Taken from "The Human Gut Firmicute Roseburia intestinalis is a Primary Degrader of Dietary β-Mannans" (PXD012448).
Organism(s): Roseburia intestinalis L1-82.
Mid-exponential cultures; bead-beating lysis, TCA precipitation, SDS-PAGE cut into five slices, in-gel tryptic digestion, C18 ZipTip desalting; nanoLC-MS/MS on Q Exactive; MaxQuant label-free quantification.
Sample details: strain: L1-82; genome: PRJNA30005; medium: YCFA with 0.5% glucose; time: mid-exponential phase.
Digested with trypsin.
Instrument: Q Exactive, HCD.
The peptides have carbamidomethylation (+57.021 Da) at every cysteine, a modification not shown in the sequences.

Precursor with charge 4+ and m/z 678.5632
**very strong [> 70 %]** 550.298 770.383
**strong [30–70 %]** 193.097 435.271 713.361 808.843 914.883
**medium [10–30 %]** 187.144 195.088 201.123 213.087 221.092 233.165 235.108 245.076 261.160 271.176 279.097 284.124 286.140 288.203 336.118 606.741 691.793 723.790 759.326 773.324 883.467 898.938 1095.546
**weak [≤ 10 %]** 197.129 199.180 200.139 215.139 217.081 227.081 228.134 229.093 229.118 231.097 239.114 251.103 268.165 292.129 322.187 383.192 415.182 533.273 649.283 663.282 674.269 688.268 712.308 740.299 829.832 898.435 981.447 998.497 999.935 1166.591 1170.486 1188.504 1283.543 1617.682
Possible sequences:
1. AVDEMGHAETFHGYAPDLGYDFLR (near certain)
Theoretical neutral mass: 2710.2122 Da
Precursor error: +4.2 ppm
Bonds covered: 15 of 23
Source protein: LL-diaminopimelate aminotransferase (dapL, C7GD62)
Species: Roseburia intestinalis
Precursor neutral mass: 2710.224 Da
Ions assigned: internal-GY-CO 193.10; internal-GH 195.09; internal-DL-CO 201.12; internal-PD 213.09; internal-DE-CO 217.08; internal-GY 221.09; internal-DL 229.12; internal-ET 231.10; internal-FL-CO 233.17; internal-YA 235.11; internal-DE 245.08; internal-YD-CO 251.10; internal-FL 261.16; y(2)-NH3 271.18; internal-YD 279.10; internal-APD 284.12; b(3) 286.14; y(2) 288.20; internal-GYA 292.13; internal-GYD 336.12; internal-PDLG 383.19; b(4) 415.18; y(3) 435.27; y(4)-NH3 533.27; y(4) 550.30; b(12)²⁺ 663.28; b(13)²⁺ 691.79; a(7) 712.31; y(5) 713.36; b(7) 740.30; y(6) 770.38; b(14)²⁺ 773.32; b(15)²⁺ 808.84; y(7) 883.47; b(17)²⁺ 914.88; y(8) 998.50; b(19)²⁺ 999.94; y(9) 1095.55; y(10) 1166.59; b(11)-H2O 1170.49; b(11) 1188.50